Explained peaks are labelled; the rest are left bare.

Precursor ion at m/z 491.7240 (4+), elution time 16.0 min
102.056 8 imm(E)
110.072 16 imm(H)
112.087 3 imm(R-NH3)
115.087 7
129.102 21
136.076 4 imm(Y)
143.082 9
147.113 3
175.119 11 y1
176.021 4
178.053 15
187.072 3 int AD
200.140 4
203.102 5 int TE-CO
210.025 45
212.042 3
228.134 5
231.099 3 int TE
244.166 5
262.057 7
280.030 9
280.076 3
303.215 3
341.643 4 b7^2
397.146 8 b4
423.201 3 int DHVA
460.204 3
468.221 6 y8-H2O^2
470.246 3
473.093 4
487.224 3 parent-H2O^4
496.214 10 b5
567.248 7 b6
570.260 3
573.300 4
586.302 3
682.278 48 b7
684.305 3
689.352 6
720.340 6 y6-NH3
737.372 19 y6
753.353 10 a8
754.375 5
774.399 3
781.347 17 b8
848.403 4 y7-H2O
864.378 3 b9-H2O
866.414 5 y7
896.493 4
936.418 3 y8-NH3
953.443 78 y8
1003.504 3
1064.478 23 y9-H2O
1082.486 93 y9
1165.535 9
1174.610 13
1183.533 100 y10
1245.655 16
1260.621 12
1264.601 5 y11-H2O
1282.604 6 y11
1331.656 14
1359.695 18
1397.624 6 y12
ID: SGDHVADVTESEGYRGER
Chance of being right: 99%
Elemental formula: C79H122N26O33 | Theoretical neutral mass: 1962.8668 Da | Explained intensity: 66% | Bonds covered: 10 of 17 | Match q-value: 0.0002 | Protein match: CsbD family protein (ACA1_062070, L8GWT9) | Protein positions: 61-78 | Species: Acanthamoeba castellanii | Observed mass: 1962.867 Da | Residues the ladder does not order: S1-H4, G13-E17

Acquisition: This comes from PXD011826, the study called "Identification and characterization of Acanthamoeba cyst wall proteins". Origin (species): Acanthamoeba castellanii str. Neff. Proteomic identification of cyst wall proteins of Acanthamoeba castellanii from purified mature cyst walls. Biological replicates were digested in solution or in gel with trypsin or chymotrypsin and analysed by LC-MS/MS to identify lectin families. Experimental condition: strain: Neff; material: purified mature cyst walls. Digestion was done with trypsin.